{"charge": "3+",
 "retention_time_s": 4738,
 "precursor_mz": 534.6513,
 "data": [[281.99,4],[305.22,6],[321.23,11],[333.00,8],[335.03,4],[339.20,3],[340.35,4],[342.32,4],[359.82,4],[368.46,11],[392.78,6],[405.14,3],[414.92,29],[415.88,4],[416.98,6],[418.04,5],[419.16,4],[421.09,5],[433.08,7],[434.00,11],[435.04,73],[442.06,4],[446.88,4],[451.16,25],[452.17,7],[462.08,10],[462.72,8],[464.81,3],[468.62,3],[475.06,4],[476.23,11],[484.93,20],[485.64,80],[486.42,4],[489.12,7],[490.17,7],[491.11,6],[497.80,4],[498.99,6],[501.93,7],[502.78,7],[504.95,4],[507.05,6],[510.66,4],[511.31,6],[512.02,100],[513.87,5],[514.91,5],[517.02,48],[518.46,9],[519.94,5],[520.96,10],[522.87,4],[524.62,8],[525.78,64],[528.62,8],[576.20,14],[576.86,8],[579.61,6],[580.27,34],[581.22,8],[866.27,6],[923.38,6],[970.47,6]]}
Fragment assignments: 368.46 [y4 2+]; 434.00 [b1 or b5 2+]; 451.16 [y1]; 452.17 [y1 isotope]; 462.08 [b6 2+]; 512.02 [b7 2+]; 580.27 [y2]; 581.22 [y2 isotope]; 866.27 [b5]; 923.38 [b6]
Sequence: (tmtpro)-ELYGVGVEK(tmtpro) [0.90]
Elemental formula: C61[13C]14H122N12[15N]4O21 | Calculated monoisotopic mass: 1600.9322 Da | Matched intensity: 27% | From protein: Replication factor C subunit 3 (RFC3, P40938) | Residues: 58-66 | Protein's organism: Homo sapiens

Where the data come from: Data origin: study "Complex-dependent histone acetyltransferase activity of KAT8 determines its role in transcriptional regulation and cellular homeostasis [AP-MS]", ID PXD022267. Sample: Homo sapiens. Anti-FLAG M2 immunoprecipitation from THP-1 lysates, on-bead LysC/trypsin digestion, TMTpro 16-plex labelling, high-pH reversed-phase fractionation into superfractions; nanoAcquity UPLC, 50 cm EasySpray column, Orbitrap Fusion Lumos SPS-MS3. Sample conditions: strain: THP-1; material: cells, anti-FLAG immunoprecipitate; treatment: anti-FLAG pull-down; mixed bait: parental, FLAG-KANSL2, FLAG-KANSL3, FLAG-KAT8. The protein sample was treated with trypsin for digestion. Fragment spectra were generated by CID and measured on Orbitrap Fusion Lumos. MS2 resolution: low (0.5 m/z tolerance).